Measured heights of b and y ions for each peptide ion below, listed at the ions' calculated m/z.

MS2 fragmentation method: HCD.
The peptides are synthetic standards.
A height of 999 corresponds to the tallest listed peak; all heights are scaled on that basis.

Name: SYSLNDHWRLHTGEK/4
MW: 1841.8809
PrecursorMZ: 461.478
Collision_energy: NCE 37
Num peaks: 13
147.113 863 y1
251.103 304 b2
333.177 406 y3
434.225 684 y4
513.778 137 y8 2+
571.283 123 y5
582.307 999 y9 2+
639.821 132 y10 2+
696.842 892 y11 2+
753.384 122 y12 2+
796.900 104 y13 2+
840.469 134 y7
1026.548 369 y8

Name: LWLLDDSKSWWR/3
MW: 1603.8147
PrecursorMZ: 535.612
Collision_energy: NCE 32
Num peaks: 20
175.119 86 y1
300.171 495 b2
361.198 76 y2
381.706 23 y5 2+
413.255 43 b3
425.222 154 y6 2+
482.735 147 y7 2+
526.339 5 b4
540.249 354 y8 2+
547.278 104 y3
596.791 623 y9 2+
634.310 435 y4
653.333 999 y10 2+
746.373 180 y11 2+
762.405 89 y5
849.437 172 y6
964.464 137 y7
1079.490 381 y8
1192.575 141 y9
1305.659 16 y10

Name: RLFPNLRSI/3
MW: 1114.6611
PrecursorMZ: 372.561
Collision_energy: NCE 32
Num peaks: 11
132.102 48 y1
219.134 51 y2
270.192 742 b2
350.211 54 y6 2+
375.235 282 y3
417.261 999 b3
449.275 29 b7 2+
488.319 318 y4
602.362 393 y5
628.357 107 b5
699.415 119 y6

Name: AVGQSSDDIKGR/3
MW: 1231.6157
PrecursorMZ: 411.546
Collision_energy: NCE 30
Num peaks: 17
171.113 417 b2
175.119 153 y1
228.134 62 b3
232.140 189 y2
237.163 179 y4 2+
294.677 64 y5 2+
352.190 70 y6 2+
360.235 261 y3
395.706 113 y7 2+
439.222 615 y8 2+
473.319 232 y4
503.252 103 y9 2+
531.762 938 y10 2+
588.346 148 y5
703.373 179 y6
790.405 371 y7
877.437 999 y8